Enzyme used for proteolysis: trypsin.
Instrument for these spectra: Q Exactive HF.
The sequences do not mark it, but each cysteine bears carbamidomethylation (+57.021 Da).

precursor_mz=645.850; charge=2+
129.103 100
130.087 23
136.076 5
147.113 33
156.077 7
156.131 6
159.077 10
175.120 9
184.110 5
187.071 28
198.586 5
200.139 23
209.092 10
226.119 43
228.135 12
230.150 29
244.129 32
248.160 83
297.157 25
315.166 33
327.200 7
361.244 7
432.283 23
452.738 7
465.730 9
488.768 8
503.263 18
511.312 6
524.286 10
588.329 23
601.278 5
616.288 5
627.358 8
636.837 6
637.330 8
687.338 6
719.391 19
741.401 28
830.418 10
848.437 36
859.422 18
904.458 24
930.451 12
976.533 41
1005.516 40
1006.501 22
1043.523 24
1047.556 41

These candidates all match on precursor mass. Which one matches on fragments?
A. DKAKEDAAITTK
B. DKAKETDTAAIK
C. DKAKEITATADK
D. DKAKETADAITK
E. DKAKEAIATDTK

Option D: DKAKETADAITK. b and y ions matched to peaks: 13 for A, 10 for B, 10 for C, 17 for D and 12 for E.

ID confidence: 0.99
Marked peaks: 147.113 (y1), 248.160 (y2), 361.244 (y3), 432.283 (y4), 719.391 (y7), 848.437 (y8), 976.533 (y9), 488.768 (y9^2), 1047.556 (y10), 524.286 (y10^2), 588.329 (y11^2), 244.129 (b2), 315.166 (b3), 859.422 (b8), 930.451 (b9), 465.730 (b9^2), 1043.523 (b10), 129.103 (y1-H2O), 130.087 (y1-NH3), 230.150 (y2-H2O), 830.418 (y8-H2O), 226.119 (b2-H2O), 297.157 (b3-H2O), 636.837 (precursor-H2O^2), 637.330 (precursor-NH3^2), 159.077 (AD-CO internal), 187.071 (AD internal), 200.139 (KA internal)